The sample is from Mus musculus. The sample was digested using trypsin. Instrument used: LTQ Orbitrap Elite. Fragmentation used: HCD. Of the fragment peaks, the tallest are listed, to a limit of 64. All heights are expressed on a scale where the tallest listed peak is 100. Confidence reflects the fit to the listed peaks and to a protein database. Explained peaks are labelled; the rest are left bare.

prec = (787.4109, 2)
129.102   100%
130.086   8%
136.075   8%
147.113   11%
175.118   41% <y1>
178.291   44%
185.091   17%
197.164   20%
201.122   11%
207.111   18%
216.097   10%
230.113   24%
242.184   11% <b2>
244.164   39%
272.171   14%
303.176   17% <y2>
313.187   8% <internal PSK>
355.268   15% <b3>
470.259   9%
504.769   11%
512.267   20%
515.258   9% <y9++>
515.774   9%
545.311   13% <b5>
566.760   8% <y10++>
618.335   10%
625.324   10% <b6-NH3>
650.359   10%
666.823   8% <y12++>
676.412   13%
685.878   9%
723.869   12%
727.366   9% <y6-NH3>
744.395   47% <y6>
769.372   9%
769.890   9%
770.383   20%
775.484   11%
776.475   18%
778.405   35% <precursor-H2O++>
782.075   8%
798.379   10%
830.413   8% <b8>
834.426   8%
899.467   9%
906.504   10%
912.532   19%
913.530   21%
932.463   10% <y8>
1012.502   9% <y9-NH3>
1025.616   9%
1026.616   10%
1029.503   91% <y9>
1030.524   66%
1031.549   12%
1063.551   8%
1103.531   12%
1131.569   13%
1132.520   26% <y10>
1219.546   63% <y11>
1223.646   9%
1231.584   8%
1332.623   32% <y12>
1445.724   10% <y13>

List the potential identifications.
KLISCPGMPSKEQR - high, 99%